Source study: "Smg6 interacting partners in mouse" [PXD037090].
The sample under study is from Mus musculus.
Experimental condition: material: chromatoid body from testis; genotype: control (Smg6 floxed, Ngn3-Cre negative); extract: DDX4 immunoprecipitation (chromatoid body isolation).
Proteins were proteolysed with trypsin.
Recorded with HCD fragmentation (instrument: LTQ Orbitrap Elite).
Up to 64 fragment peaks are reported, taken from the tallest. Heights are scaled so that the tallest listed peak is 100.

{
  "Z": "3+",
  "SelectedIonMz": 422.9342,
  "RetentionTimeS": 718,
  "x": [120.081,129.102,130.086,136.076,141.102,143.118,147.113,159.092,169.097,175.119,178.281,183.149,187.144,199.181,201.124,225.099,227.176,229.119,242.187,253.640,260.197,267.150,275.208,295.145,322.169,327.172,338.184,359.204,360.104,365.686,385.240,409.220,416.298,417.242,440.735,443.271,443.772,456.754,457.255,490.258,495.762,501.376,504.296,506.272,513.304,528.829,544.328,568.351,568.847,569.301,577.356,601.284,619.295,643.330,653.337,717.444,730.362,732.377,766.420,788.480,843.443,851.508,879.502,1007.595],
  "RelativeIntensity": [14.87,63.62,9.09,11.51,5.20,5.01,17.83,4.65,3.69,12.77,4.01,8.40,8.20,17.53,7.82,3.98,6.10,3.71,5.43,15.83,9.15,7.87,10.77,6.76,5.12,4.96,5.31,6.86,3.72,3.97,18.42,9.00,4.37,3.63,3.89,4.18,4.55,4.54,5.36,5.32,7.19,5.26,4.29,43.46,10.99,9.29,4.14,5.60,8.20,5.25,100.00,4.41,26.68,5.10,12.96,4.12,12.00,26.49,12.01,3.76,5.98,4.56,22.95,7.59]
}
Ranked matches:
- IPNRGIDLLKK (confidence 0.95)
Calculated monoisotopic mass: 1265.7820 Da
Precursor error: -0.9 ppm
Bonds covered: 6 of 10
Observed mass: 1265.781 Da
Order taken from the database: N3-D7
Peak labels:
  577.356 y10 2+
  129.102 y1-H2O
  879.502 b8
  385.240 y7-NH3 2+
  147.113 y1
  653.337 PNRGID internal
  766.420 b7
  275.208 y2
  528.829 y9 2+
  130.086 y1-NH3
  183.149 a2
  568.847 y10-NH3 2+
  568.351 y10-H2O 2+
  501.376 y4
  851.508 a8
Likely co-fragmented peptide: KFFLSHPAYR/3 at m/z 422.56, with y1 175.119, y2 338.184, y3 409.220, y4 506.272, y5 643.330, y6 730.362, y7 843.443